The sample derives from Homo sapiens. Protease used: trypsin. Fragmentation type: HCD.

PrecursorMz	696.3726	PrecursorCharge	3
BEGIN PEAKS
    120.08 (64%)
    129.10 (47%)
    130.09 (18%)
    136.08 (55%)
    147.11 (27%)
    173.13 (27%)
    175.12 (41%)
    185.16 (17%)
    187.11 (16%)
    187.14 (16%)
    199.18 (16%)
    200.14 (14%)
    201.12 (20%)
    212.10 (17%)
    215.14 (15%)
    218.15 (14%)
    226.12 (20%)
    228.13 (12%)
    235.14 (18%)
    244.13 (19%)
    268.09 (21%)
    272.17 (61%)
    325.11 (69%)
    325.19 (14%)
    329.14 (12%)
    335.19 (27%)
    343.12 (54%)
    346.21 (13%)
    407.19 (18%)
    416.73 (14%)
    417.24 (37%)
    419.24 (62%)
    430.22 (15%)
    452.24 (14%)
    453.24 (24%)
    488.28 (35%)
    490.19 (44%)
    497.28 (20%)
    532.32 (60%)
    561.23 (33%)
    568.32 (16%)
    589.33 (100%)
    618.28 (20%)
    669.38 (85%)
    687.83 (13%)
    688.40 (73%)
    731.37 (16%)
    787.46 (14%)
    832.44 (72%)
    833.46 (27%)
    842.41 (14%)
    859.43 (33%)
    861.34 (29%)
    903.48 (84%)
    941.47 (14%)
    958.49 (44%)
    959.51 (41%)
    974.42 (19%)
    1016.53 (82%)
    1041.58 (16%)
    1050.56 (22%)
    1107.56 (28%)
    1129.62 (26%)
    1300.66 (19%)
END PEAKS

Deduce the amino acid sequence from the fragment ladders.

Precursor m/z = 696.3726, charge = 3+, neutral mass = 2086.096 Da.

y series (read from the C-terminus; start 19.018, water plus a proton):
y1 147.11: +128.09 = K
y2 218.15: +71.04 = A
y3 346.21: +128.06 = Q
y4 417.24: +71.03 = A
y5 488.28: +71.04 = A
y6 589.33: +101.05 = T
y7 688.40: +99.07 = V
y8 787.46: +99.06 = V
y10 959.51: +172.05 = a gap consistent with D + G
y11 1016.53: +57.02 = G
y12 1129.62: +113.09 = L/I
From the last y ion to the whole peptide (MH+): 957.48 = a stretch that the mass alone does not identify

Start at 1.007 (a proton) and follow the b series from the N-terminus:
b2 244.13: +243.12 = a gap consistent with D + K, or R + S
b3 407.19: +163.06 = Y
b5 618.28: +211.09 = a gap consistent with N + P
b6 731.37: +113.09 = L/I
b7 859.43: +128.06 = Q
b8 958.49: +99.06 = V
b 1300.66: +342.17 = a gap consistent with R + W

What the steps support is {243.12}Y{211.09}LQVLG{172.05}VVTAAQAK; they leave the rest open. Any L could be I.

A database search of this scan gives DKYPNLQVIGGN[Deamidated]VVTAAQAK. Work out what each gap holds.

Gap 243.12 -> DK (243.122)
Gap 211.09 -> PN (211.096)
Gap 172.05 -> GN[Deamidated] (172.048)
The whole peptide comes to 2086.106 Da, against 2086.096 measured.

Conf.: 99%
Fragment annotation: 129.10: y1-H2O; 130.09: y1-NH3; 136.08: immonium Y; 147.11: y1; 200.14: y2-H2O; 201.12: y2-NH3; 212.10: internal PN; 218.15: y2; 226.12: b2-H2O; 228.13: internal NL; 244.13: b2; 325.19: internal PNL; 329.14: internal GGN[Deamidated]V; 346.21: y3; 407.19: b3; 417.24: y4; 430.22: b7++; 453.24: internal PNLQ; 488.28: y5; 589.33: y6; 618.28: b5; 688.40: y7; 731.37: b6; 787.46: y8; 832.44: y17-NH3++; 842.41: b7-NH3; 859.43: b7; 941.47: b8-NH3; 958.49: b8; 959.51: y10; 1016.53: y11; 1129.62: y12; 1300.66: b12